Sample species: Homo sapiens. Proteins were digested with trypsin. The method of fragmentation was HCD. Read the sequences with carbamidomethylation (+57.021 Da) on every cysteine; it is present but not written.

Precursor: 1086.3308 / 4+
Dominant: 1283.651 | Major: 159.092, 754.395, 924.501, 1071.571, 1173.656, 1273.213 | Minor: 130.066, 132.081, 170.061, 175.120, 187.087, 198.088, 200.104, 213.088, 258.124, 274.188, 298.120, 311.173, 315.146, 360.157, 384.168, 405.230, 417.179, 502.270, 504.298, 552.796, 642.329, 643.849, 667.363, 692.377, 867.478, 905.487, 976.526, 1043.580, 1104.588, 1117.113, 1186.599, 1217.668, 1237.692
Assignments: W immonium at 159.092, y1 at 175.120, int(AQ) at 200.104, int(PD) at 213.088, int(AW) at 258.124, y2 at 274.188, int(WQ) at 315.146, int(PDF) at 360.157, y3 at 405.230, int(PDFG) at 417.179, y4 at 504.298, b10²⁺ at 552.796, y11²⁺ at 642.329, b12-H2O²⁺ at 643.849, y5 at 667.363, b6 at 692.377, y6 at 754.395, y7 at 867.478, b8 at 905.487, y8 at 924.501, b9 at 976.526, b19²⁺ at 1043.580, y9 at 1071.571, b10 at 1104.588, b20²⁺ at 1117.113, b21²⁺ at 1173.656, y10 at 1186.599, b11 at 1217.668, b22²⁺ at 1237.692, b23²⁺ at 1273.213, y11 at 1283.651
Putative peptide: ILEAHQNVAQLSLAEAQLRFIQAWQSLPDFGISYVMVR
Est. probability: 0.99
Competing matches: none in contention
Modifications: none | Precursor mass error: +4.8 ppm | Bond coverage: 21 of 37 | Organism: Homo sapiens